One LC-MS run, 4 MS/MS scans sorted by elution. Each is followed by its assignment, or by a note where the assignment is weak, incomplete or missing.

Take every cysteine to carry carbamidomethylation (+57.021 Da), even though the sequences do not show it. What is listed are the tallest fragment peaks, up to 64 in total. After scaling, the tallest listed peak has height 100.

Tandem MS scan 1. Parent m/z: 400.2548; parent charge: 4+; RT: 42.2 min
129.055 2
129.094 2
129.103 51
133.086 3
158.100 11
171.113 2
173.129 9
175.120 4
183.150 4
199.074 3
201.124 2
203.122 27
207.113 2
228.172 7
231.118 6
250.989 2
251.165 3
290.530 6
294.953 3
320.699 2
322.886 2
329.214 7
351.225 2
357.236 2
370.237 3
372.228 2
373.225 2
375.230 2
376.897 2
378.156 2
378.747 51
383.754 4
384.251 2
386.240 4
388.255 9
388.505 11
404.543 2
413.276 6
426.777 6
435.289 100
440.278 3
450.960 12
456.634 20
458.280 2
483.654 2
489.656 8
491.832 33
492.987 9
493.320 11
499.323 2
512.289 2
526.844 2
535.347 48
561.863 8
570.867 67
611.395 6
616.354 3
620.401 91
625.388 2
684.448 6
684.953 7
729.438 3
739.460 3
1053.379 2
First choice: MVKVASLLVKRTPR (prob. 0.99)
Modified residues: none; Calculated monoisotopic mass: 1596.9862 Da; Error: +2.5 ppm; Share of listed intensity explained: 77%; Stretches of unproven order: A5-S6, T12-P13
Peak identities:
int(VA)	171.113
int(SL-CO)	173.129
y1	175.120
int(SL)	201.124
a2	203.122
int(VK)	228.172
b2	231.118
y7^3	290.530
y5-NH3^2	320.699
y5^2	329.214
b10^3	357.236
y6-NH3^2	370.237
y3	373.225
y6^2	378.747
int(KVAS)	386.240
int(SLLV)	413.276
y7-NH3^2	426.777
y7^2	435.289
b4-H2O	440.278
y12^3	456.634
b4	458.280
y13^3	489.656
y8^2	491.832
b5-NH3	512.289
b10^2	535.347
y10-H2O^2	561.863
y10^2	570.867
y11-H2O^2	611.395
b6	616.354
y11^2	620.401
y12^2	684.448
y12^2 M+1	684.953
b7	729.438
y6-NH3	739.460

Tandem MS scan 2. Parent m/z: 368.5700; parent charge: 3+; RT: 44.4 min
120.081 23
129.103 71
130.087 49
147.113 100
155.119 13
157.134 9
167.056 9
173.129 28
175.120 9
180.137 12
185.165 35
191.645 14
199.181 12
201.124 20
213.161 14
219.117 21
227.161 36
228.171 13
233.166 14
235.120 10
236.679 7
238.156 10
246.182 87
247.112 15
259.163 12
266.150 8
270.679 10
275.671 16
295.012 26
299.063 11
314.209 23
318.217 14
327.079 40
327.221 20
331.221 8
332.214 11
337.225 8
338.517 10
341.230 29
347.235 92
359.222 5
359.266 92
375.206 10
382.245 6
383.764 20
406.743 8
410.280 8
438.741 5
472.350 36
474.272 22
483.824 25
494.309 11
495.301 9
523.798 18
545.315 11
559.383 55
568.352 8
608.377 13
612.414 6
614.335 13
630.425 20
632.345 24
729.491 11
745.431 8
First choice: M(ox)VKVASLLVK (prob. 0.90)
Modified residues: oxidation on M1; Calculated monoisotopic mass: 1102.6784 Da; Error: +8.8 ppm; Share of listed intensity explained: 64%; Stretches of unproven order: M1-V2
Peak identities:
y1-H2O	129.103
y1-NH3	130.087
y1	147.113
int(SL-CO)	173.129
y3^2	180.137
int(LV-CO)	185.165
int(SL)	201.124
int(LV)	213.161
a2	219.117
y2-H2O	228.171
y4^2	236.679
y2	246.182
b2	247.112
int(SLL)	314.209
parent-CH4SO^3	347.235
y3	359.266
b3	375.206
b4-CH4SO	410.280
y4	472.350
b4	474.272
b5	545.315
y5	559.383
y6-H2O	612.414
b6-H2O	614.335
y6	630.425
b6	632.345
y7	729.491
b7	745.431

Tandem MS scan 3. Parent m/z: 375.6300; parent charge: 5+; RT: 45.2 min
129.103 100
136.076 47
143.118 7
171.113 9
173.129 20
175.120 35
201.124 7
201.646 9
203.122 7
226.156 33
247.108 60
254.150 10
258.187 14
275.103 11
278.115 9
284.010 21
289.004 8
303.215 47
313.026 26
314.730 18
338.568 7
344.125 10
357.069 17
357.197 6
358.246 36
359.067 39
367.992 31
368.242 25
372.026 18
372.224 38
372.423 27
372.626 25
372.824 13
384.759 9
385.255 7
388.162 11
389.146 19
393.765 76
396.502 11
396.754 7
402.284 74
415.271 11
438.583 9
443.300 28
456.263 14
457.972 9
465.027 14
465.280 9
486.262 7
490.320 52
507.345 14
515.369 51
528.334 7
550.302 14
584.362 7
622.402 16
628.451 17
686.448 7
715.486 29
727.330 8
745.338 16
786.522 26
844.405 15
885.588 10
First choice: QYNPKMVKVASLLVKR (prob. 0.90)
Modified residues: none; Calculated monoisotopic mass: 1873.0972 Da; Error: +8.8 ppm; Share of listed intensity explained: 69%; Stretches of unproven order: Q1-Y2, M6-V7
Peak identities:
imm Y	136.076
int(VA-CO)	143.118
int(VA)	171.113
int(SL-CO)	173.129
y1	175.120
int(SL)	201.124
y3^2	201.646
int(PK)	226.156
y4^2	258.187
b2-NH3	275.103
int(YN)	278.115
y2	303.215
y5^2	314.730
y9^3	338.568
int(PKM)	357.197
y6^2	358.246
parent-H2O^5	372.026
parent-NH3^5	372.224
parent-NH3^5 M+1	372.423
parent-NH3^5 M+2	372.626
parent-NH3^5 M+3	372.824
y7-H2O^2	384.759
y3-NH3	385.255
b3-H2O	388.162
b3-NH3	389.146
y7^2	393.765
y3	402.284
y11^3	415.271
y8^2	443.300
int(PKMV)	456.263
y12^3	457.972
b8-H2O^2	486.262
y13^3	490.320
y9^2	507.345
y4	515.369
y14^3	528.334
int(PKMVK)	584.362
y11^2	622.402
y5	628.451
y12^2	686.448
y6	715.486
b6-NH3	745.338
y7	786.522
b7-NH3	844.405
y8	885.588

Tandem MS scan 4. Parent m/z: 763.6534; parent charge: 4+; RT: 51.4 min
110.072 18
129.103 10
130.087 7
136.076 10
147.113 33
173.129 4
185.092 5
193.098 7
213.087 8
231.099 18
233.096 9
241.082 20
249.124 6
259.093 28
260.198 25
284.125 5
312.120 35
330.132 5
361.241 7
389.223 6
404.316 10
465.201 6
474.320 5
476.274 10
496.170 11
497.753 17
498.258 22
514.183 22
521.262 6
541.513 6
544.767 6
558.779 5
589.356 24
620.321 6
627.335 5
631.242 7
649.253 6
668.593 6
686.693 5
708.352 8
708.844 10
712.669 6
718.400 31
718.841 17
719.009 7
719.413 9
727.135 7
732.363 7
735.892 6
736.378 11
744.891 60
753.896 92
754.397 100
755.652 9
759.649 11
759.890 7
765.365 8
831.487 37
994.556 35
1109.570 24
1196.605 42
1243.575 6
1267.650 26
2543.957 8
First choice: GN(deam)TLGRGTTITLVLKEEASDYLELDTIK (prob. 0.55); alternatively GNTLGR(cit)GTTITLVLKEEASDYLELDTIK (prob. 0.25); alternatively GNTLGRGTTITLVLKEEASDYLELDTIK via the M+1 peak (prob. 0.05)
Peak identities, assuming the first:
y1-H2O	129.103
y1-NH3	130.087
imm Y	136.076
y1	147.113
y2	260.198
int(EEA-H2O)	312.120
int(EEA)	330.132
y3	361.241
y4	476.274
y5	589.356
b20^3	686.693
y6	718.400
y7	831.487
y8	994.556
y9	1109.570
y10	1196.605
y11	1267.650

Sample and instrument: The sample was taken from Homo sapiens. Digest: trypsin. Fragmented using HCD.